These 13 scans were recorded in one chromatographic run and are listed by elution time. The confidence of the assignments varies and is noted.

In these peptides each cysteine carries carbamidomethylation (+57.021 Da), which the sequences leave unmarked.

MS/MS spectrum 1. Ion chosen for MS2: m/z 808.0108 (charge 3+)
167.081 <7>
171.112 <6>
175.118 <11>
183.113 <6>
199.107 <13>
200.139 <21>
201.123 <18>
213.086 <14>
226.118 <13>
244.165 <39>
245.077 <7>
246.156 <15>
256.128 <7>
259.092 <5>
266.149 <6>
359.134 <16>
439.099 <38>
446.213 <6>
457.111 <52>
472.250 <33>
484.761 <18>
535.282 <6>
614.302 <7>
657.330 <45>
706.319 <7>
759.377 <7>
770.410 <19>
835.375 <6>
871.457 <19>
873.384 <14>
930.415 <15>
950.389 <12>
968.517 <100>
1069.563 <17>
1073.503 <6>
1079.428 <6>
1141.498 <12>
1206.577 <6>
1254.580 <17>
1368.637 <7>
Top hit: SS[Phospho]PVNNHSS[Phospho]PGQTPTLGQPEAR isolated at M+1
ID confidence: 50%
Lower-ranked matches: S[Phospho]SPVNNHSS[Phospho]PGQTPTLGQPEAR isolated at M+1 10%; SS[Phospho]PVNNHS[Phospho]SPGQTPTLGQPEAR isolated at M+1 10%; SSPVNNHS[Phospho]S[Phospho]PGQTPTLGQPEAR isolated at M+1 10%
Assigned peaks (best match):
| m/z | ion |
|---|---|
| 968.517 | y9 |
| 657.330 | y6 |
| 472.250 | y4 |
| 770.410 | y7 |
| 871.457 | y8 |
| 484.761 | y9(2+) |
| 1069.563 | y10 |
| 246.156 | y2 |
| 226.118 | internal QP |
| 199.107 | internal TP |
| 175.118 | y1 |
| 1079.428 | b20-18(2+) |
| 171.112 | internal LG |
| 535.282 | y10(2+) |

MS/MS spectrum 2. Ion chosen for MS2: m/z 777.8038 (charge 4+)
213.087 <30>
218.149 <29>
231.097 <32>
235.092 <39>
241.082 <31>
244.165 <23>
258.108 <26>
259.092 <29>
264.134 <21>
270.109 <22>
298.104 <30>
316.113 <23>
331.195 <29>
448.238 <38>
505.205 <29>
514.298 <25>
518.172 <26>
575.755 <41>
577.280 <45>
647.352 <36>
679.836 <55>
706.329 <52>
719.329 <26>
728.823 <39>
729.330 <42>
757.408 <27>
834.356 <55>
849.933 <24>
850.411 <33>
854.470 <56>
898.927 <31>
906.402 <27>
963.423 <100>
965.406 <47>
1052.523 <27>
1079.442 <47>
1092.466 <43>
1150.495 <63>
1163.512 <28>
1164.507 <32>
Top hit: EGSS[Phospho]EKEEGEQEEGETEAEGEAEETEAK isolated at M+1
ID confidence: 45%
Lower-ranked matches: EGS[Phospho]SEKEEGEQEEGETEAEGEAEETEAK isolated at M+1 40%
Assigned peaks (best match):
| m/z | ion |
|---|---|
| 963.423 | y9 |
| 706.329 | y6 |
| 577.280 | y5 |
| 1092.466 | y10 |
| 448.238 | y4 |
| 1164.507 | y11 iso1 |
| 298.104 | internal EEG-18 |
| 218.149 | y2 |
| 1163.512 | y11 |
| 906.402 | y8 |
| 258.108 | internal AEG |
| 316.113 | internal EEG |

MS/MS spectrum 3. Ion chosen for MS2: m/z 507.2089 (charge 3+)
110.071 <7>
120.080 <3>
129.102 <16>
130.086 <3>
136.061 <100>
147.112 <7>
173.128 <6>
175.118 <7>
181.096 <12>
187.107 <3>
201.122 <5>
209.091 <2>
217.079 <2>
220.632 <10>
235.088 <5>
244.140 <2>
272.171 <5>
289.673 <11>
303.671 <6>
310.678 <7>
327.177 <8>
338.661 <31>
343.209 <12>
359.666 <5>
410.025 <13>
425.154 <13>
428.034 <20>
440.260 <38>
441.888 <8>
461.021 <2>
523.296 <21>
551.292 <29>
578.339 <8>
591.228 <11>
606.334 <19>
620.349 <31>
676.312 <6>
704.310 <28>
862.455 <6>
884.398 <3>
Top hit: SRT[Phospho]PS[Phospho]LPT[Phospho]PPAR
ID confidence: 90%
Lower-ranked matches: S[Phospho]RTPS[Phospho]LPT[Phospho]PPAR 10%
Modifications: phosphorylation on T3, phosphorylation on S5 and phosphorylation on T8 | Elemental formula: C55H97N18O26P3 | Precursor mass error: +0.9 ppm | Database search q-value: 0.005 | Residues whose order the peaks leave open: S1-R2, P4-L6, P7-T8, P10-A11
Assigned peaks (best match):
| m/z | ion |
|---|---|
| 440.260 | y4 |
| 620.349 | y6-98 |
| 704.310 | b6-98 |
| 523.296 | y5-98 |
| 425.154 | b3 |
| 343.209 | y3 |
| 591.228 | b5-98 |
| 220.632 | y4(2+) |
| 327.177 | b3-98 |
| 310.678 | y6-98(2+) |
| 175.118 | y1 |
| 359.666 | y6(2+) |
| 244.140 | b2 |

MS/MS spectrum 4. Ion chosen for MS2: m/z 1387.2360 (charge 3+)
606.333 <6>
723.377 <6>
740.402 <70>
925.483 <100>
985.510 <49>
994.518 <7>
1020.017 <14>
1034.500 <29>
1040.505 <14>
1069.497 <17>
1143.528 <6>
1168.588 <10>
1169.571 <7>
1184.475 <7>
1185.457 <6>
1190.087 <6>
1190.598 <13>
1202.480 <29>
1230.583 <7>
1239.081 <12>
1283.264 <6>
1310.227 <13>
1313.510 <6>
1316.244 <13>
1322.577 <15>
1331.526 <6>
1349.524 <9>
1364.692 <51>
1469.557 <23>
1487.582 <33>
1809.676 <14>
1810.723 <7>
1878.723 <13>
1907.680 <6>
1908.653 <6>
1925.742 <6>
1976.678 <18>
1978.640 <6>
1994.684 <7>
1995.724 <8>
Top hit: EEVDEDRDVDESS[Phospho]PQDS[Phospho]PPSRVS[Phospho]PVQDGQPPQTAAR
ID confidence: 75%
Lower-ranked matches: EEVDEDRDVDESS[Phospho]PQDS[Phospho]PPS[Phospho]RVSPVQDGQPPQTAAR 10%
Assigned peaks (best match):
| m/z | ion |
|---|---|
| 925.483 | y9 |
| 740.402 | y7 |
| 1364.692 | y13 |
| 985.510 | y19-98(2+) |
| 1487.582 | b13-98 |
| 1034.500 | y19(2+) |
| 1202.480 | b10 |
| 1322.577 | y24-98(2+) |
| 1040.505 | y10 |
| 1239.081 | y23-98(2+) |
| 1349.524 | b23-98(2+) |
| 1184.475 | b10-18 |
| 1331.526 | b11 |
| 1908.653 | b16-17 |
| 1907.680 | b16-18 |
| 723.377 | y7-17 |
| 1313.510 | b11-18 |
| 1185.457 | b10-17 |

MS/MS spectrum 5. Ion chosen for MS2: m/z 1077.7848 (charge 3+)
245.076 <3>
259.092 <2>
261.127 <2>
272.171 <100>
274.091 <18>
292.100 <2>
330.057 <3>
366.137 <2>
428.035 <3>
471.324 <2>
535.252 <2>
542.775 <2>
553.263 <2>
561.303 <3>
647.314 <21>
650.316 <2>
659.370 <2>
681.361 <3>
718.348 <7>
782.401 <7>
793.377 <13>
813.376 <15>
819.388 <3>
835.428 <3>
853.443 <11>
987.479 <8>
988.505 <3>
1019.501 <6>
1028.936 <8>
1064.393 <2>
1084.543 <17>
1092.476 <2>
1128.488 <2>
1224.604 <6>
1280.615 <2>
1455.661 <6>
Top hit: ATKPSPAEAPS[Phospho]PTAS[Phospho]PSGDAS[Phospho]PPATAPYDPR
ID confidence: 70%
Lower-ranked matches: ATKPSPAEAPS[Phospho]PT[Phospho]ASPSGDAS[Phospho]PPATAPYDPR 10%; ATKPSPAEAPS[Phospho]PTASPS[Phospho]GDAS[Phospho]PPATAPYDPR 5%
Assigned peaks (best match):
| m/z | ion |
|---|---|
| 272.171 | y2 |
| 647.314 | y5 |
| 1084.543 | y10 |
| 853.443 | b9 |
| 987.479 | y9 |
| 718.348 | y6 |
| 782.401 | b8 |
| 1455.661 | b15-98 |
| 1019.501 | b11-98 |
| 1224.604 | y12-98 |
| 819.388 | y7 |
| 835.428 | b9-18 |
| 553.263 | internal PSPAEA |
| 542.775 | y10(2+) |

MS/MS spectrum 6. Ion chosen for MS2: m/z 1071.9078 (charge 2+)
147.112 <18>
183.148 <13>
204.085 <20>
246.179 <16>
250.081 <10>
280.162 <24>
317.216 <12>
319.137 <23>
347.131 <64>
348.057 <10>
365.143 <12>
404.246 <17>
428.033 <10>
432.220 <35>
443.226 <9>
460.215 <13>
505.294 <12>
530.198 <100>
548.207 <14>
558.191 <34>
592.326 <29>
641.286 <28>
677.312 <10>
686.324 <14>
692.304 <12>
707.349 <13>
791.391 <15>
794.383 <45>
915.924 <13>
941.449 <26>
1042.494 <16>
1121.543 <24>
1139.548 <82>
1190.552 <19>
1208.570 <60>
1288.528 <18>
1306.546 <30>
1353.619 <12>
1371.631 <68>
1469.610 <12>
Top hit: ES[Phospho]S[Phospho]PLYS[Phospho]PTFSDSTSAVK
ID confidence: 98%
Modifications: phosphorylation on S2, phosphorylation on S3 and phosphorylation on S7 | Elemental formula: C83H130N19O41P3 | Precursor mass error: +5.9 ppm | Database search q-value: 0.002 | Residues whose order the peaks leave open: E1-L5
Assigned peaks:
| m/z | ion |
|---|---|
| 1139.548 | y11 |
| 1371.631 | y13-98 |
| 1208.570 | y12-98 |
| 794.383 | y8 |
| 1306.546 | y12 |
| 592.326 | y6 |
| 941.449 | y9 |
| 1121.543 | y11-18 |
| 1288.528 | y12-18 |
| 147.112 | y1 |
| 404.246 | y4 |
| 1042.494 | y10 |
| 246.179 | y2 |
| 791.391 | y15-98(2+) |
| 686.324 | y13-98(2+) |
| 707.349 | y7 |
| 505.294 | y5 |
| 1469.610 | y13 |
| 317.216 | y3 |

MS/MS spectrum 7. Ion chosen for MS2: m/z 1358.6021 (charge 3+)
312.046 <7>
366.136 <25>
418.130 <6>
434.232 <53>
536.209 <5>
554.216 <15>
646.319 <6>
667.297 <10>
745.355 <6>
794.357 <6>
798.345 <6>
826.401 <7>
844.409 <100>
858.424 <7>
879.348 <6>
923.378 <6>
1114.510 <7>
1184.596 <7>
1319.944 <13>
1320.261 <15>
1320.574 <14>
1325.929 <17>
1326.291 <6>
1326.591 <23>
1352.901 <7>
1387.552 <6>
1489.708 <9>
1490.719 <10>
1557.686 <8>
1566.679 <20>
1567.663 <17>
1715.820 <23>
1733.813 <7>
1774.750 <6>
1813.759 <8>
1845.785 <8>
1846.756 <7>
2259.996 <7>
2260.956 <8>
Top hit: EETGHLMQAEDTSHHAAPMSVPEPHAATVS[Phospho]PPTDGTTR isolated at M+1
ID confidence: 80%
Lower-ranked matches: EETGHLMQAEDTSHHAAPMSVPEPHAAT[Phospho]VSPPTDGTTR isolated at M+1 10%
Assigned peaks (best match):
| m/z | ion |
|---|---|
| 844.409 | y8 |
| 434.232 | y4 |
| 1715.820 | y17-98 |
| 1566.679 | b14 |
| 554.216 | b5 |
| 667.297 | b6 |
| 1489.708 | y29-98(2+) |
| 1845.785 | b17 |
| 826.401 | y8-18 |
| 1114.510 | y21(2+) |
| 858.424 | y17-98(2+) |
| 2259.996 | b21 |
| 1184.596 | y12-98 |
| 1774.750 | b16 |
| 798.345 | b7 |
| 794.357 | y15(2+) |
| 923.378 | b17(2+) |
| 879.348 | b16-17(2+) |
| 536.209 | b5-18 |

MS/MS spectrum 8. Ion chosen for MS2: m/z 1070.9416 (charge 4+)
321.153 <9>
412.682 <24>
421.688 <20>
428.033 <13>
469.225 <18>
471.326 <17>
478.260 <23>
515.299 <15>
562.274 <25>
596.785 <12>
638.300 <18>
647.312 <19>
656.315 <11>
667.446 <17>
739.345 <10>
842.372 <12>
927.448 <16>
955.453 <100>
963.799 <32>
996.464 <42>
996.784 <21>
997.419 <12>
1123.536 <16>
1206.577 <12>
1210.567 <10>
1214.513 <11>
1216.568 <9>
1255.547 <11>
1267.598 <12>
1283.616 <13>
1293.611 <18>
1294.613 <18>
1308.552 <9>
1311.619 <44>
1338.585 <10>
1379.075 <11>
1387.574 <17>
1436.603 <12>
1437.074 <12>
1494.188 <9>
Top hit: SRGEHSSTLPASTPS[Phospho]YTS[Phospho]GTSPTSLSSLEEDSDSS[Phospho]PSRR
ID confidence: 10%
Lower-ranked matches: SRGEHSSTLPASTPSYTS[Phospho]GTS[Phospho]PTSLSSLEEDSDSS[Phospho]PSRR 10%; SRGEHSSTLPASTPS[Phospho]YTSGT[Phospho]SPTSLSSLEEDSDSS[Phospho]PSRR 5%
Assigned peaks (best match):
| m/z | ion |
|---|---|
| 955.453 | b9 |
| 1311.619 | b13 |
| 562.274 | b11(2+) |
| 412.682 | b8-18(2+) |
| 421.688 | b8(2+) |
| 647.312 | b13-18(2+) |
| 1294.613 | b13-17 |
| 469.225 | b9-18(2+) |
| 1293.611 | b13-18 |
| 1123.536 | b11 |
| 515.299 | y4 |
| 1283.616 | a13 |
| 596.785 | b12-18(2+) |
| 842.372 | b8 |
| 656.315 | b13(2+) |
| 1210.567 | b12 |
| 739.345 | b15-98(2+) |

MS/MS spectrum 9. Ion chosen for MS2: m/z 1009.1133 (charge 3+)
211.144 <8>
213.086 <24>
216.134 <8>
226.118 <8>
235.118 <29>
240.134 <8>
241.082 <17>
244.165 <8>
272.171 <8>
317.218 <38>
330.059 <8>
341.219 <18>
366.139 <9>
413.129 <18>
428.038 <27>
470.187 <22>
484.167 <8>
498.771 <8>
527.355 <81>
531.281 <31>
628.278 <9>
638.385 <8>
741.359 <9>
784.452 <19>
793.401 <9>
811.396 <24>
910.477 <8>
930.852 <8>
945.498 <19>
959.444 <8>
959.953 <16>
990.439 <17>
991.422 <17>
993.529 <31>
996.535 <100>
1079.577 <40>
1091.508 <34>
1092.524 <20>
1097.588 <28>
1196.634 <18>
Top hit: EEGDASEDS[Phospho]PLSSASSQAVTPDEQPILGK isolated at M+1
ID confidence: 30%
Lower-ranked matches: EEGDASEDSPLSSASS[Phospho]QAVTPDEQPILGK isolated at M+1 5%; EEGDAS[Phospho]EDSPLSSASSQAVTPDEQPILGK isolated at M+1 5%; EEGDASEDSPLSSAS[Phospho]SQAVTPDEQPILGK isolated at M+1 5%
Assigned peaks (best match):
| m/z | ion |
|---|---|
| 996.535 | y9 |
| 527.355 | y5 |
| 1079.577 | y10-18 |
| 317.218 | y3 |
| 1097.588 | y10 |
| 213.086 | internal PD |
| 470.187 | internal PDEQ |
| 784.452 | y7 |
| 413.129 | b4-18 |
| 241.082 | b2-18 |
| 226.118 | internal QP |
| 211.144 | internal PL |
| 498.771 | y9(2+) |
| 484.167 | b5-18 |
| 638.385 | y6-17 |

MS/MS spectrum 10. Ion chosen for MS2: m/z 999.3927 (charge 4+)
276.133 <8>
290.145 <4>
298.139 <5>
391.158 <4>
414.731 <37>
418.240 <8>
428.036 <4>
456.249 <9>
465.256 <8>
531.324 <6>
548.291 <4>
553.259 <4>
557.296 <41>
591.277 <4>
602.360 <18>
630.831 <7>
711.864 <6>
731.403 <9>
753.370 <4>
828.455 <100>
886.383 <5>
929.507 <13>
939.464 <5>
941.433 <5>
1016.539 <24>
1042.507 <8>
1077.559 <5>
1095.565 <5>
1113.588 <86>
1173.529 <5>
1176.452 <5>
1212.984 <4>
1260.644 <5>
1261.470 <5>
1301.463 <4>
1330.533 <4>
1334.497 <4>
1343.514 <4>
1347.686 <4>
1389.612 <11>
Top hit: GFADSLEQTNHEKDS[Phospho]ES[Phospho]S[Phospho]NDDTSFPSTPEAIKDR
ID confidence: 15%
Lower-ranked matches: GFADSLEQT[Phospho]NHEKDS[Phospho]ESS[Phospho]NDDTSFPSTPEAIKDR 10%; GFADSLEQT[Phospho]NHEKDSES[Phospho]S[Phospho]NDDTSFPSTPEAIKDR 10%; GFADSLEQT[Phospho]NHEKDS[Phospho]ES[Phospho]SNDDTSFPSTPEAIKDR 10%
Assigned peaks (best match):
| m/z | ion |
|---|---|
| 828.455 | y7 |
| 1113.588 | y10 |
| 557.296 | y10(2+) |
| 414.731 | y7(2+) |
| 1016.539 | y9 |
| 602.360 | y5 |
| 929.507 | y8 |
| 456.249 | y8-18(2+) |
| 731.403 | y6 |
| 418.240 | y3 |
| 465.256 | y8(2+) |
| 276.133 | b3 |
| 630.831 | y11(2+) |
| 531.324 | y4 |
| 298.139 | internal PEA |
| 1260.644 | y11 |
| 1347.686 | y12 |
| 391.158 | b4 |
| 548.291 | y10-18(2+) |
| 591.277 | b6 |
| 290.145 | y2 |

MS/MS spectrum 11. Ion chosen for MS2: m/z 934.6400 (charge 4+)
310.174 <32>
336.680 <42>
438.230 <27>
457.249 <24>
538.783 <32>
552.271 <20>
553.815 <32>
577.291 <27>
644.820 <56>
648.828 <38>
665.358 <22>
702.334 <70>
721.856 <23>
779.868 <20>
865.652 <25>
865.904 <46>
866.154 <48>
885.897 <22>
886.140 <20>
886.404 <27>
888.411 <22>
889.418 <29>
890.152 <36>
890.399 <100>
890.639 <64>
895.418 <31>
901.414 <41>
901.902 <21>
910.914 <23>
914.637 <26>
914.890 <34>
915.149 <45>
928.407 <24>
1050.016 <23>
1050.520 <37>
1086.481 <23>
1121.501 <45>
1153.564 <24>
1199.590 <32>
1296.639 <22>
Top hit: FRRPDIQYPDAT[Phospho]DEDITS[Phospho]HVES[Phospho]EELNGAYK
ID confidence: 60%
Lower-ranked matches: FRRPDIQYPDAT[Phospho]DEDIT[Phospho]SHVES[Phospho]EELNGAYK 25%
Assigned peaks (best match):
| m/z | ion |
|---|---|
| 644.820 | b10(2+) |
| 1121.501 | y10-98 |
| 336.680 | b5(2+) |
| 901.414 | b15-98(2+) |
| 538.783 | b8(2+) |
| 310.174 | y2 |
| 438.230 | y4 |
| 457.249 | b7(2+) |
| 721.856 | b12-98(2+) |
| 665.358 | y6 |
| 552.271 | y5 |

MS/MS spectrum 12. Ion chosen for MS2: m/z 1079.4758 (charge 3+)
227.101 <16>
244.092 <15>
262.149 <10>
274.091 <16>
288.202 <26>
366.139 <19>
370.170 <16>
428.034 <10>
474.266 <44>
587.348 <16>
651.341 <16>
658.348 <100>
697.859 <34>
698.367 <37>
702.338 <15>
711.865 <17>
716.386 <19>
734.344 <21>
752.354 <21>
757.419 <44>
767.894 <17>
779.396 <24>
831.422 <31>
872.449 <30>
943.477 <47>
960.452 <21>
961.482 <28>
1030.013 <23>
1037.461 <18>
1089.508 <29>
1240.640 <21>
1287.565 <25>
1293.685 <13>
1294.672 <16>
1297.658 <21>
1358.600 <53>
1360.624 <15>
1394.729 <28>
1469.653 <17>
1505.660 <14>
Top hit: EN[Deamidated]GHVTISES[Phospho]PEELGT[Phospho]PGPSLADVPGLESR isolated at M+1
ID confidence: 90%
Modifications: deamidation on N2, phosphorylation on S10 and phosphorylation on T16 | Elemental formula: C130H209N35O57P2 | Residues whose order the peaks leave open: E1-I7, S8-T16, P19-L21, P25-E28, S29-R30
Assigned peaks:
| m/z | ion |
|---|---|
| 658.348 | y6 |
| 943.477 | y9 |
| 757.419 | y7 |
| 698.367 | y14(2+) iso1 |
| 697.859 | y14(2+) |
| 872.449 | y8 |
| 1394.729 | y14 |
| 1240.640 | y12 |
| 752.354 | b7 |
| 734.344 | b7-18 |
| 1297.658 | y13 |
| 1037.461 | b10-98 |
| 767.894 | y16-98(2+) |
| 227.101 | internal PE |
| 1505.660 | b14-98 |
| 262.149 | y2 |

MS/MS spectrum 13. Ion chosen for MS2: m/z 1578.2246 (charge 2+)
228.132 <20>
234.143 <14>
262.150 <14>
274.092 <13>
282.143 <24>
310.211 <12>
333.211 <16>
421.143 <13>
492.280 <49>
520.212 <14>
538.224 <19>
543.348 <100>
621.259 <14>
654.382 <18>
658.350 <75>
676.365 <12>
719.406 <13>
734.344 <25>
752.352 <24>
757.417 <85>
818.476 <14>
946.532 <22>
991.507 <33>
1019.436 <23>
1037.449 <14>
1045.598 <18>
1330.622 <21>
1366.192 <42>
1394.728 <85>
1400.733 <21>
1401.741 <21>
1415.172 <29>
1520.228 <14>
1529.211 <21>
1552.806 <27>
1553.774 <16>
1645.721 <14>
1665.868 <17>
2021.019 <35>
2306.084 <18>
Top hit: VQPPSPLPS[Phospho]SIDSNSS[Phospho]PEEVQFQPIVSK isolated at M+2
ID confidence: 20%
Lower-ranked matches: VQPPSPLPSSIDSNS[Phospho]S[Phospho]PEEVQFQPIVSK isolated at M+2 20%; VQPPSPLPSSIDS[Phospho]NSS[Phospho]PEEVQFQPIVSK isolated at M+2 15%; VQPPSPLPSS[Phospho]IDSNSS[Phospho]PEEVQFQPIVSK isolated at M+2 15%
Assigned peaks (best match):
| m/z | ion |
|---|---|
| 543.348 | y5 |
| 492.280 | internal PPSPL |
| 282.143 | internal PPS |
| 946.532 | y8 |
| 1401.741 | y12 iso1 |
| 1400.733 | y12 |
| 228.132 | b2 |
| 654.382 | y6-17 |
| 1045.598 | y9 |
| 333.211 | y3 |
| 234.143 | y2 |
| 818.476 | y7 |
| 719.406 | b7 |
| 310.211 | internal PIV |

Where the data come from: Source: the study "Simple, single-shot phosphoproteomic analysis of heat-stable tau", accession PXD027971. The study covers Macaca mulatta and Rattus norvegicus. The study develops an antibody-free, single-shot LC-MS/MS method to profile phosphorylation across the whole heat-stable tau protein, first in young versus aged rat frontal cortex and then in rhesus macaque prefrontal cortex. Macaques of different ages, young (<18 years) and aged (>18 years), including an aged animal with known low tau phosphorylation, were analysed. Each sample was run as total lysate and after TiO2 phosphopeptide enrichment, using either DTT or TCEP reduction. Sample details: material: dorsolateral prefrontal cortex; time: 28.6 years of age; age group: aged; extract: heat-stable fraction, TiO2 phosphopeptide enrichment. Digestion of the proteins employed trypsin. What were the spectra measured on? Q Exactive.